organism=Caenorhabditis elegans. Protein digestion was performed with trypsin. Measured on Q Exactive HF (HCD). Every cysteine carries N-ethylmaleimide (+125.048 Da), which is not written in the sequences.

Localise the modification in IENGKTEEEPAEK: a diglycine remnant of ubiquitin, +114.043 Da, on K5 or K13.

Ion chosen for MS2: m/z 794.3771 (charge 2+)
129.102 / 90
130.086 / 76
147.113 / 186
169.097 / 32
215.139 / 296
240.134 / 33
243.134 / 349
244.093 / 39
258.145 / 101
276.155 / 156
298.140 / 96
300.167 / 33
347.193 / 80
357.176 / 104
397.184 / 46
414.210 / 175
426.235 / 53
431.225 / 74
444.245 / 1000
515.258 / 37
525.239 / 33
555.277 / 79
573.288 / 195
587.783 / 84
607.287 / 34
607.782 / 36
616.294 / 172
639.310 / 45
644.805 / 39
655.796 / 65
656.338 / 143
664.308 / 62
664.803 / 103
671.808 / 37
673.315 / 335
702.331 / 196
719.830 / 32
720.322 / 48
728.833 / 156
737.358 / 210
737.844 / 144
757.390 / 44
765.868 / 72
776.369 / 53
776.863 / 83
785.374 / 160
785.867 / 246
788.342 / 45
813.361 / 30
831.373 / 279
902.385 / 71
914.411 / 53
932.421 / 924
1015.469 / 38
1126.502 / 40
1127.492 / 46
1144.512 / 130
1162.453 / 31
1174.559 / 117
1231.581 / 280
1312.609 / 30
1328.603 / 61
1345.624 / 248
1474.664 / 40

Agreement with y4 at 444.245, y7 at 831.373 and y8 at 932.421 is found for K5 but not for K13. The modification is located at K5, i.e. IENGK[GG]TEEEPAEK.

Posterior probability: 0.99
Peaks accounted for:
129.10 → y1-H2O
130.09 → y1-NH3
147.11 → y1
169.10 → internal PA
215.14 → a2
243.13 → b2
244.09 → internal EN
258.15 → y2-H2O
276.16 → y2
298.14 → internal EPA
300.17 → internal GK[GG]
347.19 → y3
357.18 → b3
414.21 → internal NGK[GG]
426.24 → y4-H2O
444.25 → y4
515.26 → internal NGK[GG]T
555.28 → y5-H2O
573.29 → y5
587.78 → y9²⁺
607.29 → y10-H2O²⁺
607.78 → y10-NH3²⁺
616.29 → y10²⁺
639.31 → b5-NH3
656.34 → b5
664.31 → y11-H2O²⁺
664.80 → y11-NH3²⁺
673.32 → y11²⁺
702.33 → y6
728.83 → y12-H2O²⁺
757.39 → b6
785.37 → precursor-H2O²⁺
785.87 → precursor-NH3²⁺
813.36 → y7-H2O
831.37 → y7
914.41 → y8-H2O
932.42 → y8
1015.47 → b8
1126.50 → b9-H2O
1127.49 → b9-NH3
1144.51 → b9
1174.56 → y9
1231.58 → y10
1312.61 → b11
1328.60 → y11-NH3
1345.62 → y11
1474.66 → y12